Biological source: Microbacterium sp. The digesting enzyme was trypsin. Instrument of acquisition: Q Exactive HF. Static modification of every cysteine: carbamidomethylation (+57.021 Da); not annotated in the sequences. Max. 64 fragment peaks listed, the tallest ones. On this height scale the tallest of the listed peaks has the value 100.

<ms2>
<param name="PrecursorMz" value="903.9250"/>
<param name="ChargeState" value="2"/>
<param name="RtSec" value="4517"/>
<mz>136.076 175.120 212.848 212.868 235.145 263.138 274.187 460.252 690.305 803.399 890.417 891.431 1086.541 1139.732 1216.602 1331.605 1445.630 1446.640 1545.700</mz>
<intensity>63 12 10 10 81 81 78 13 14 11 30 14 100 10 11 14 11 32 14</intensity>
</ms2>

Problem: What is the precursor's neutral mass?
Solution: It comes to 1805.835 Da, via (m/z − 1.00728) × 2.

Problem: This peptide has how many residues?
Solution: Length: 16 residues.

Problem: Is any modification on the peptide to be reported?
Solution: None to report.

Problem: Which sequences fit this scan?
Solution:
- VYVDDEPVSLDDADVR: 99%

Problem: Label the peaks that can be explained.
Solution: y10+ 1086.541, b2+ 263.138, a2+ 235.145, y2+ 274.187, Y immonium 136.076, y8+ 890.417, y6+ 690.305, y4+ 460.252, y1+ 175.120, y13+ 1445.630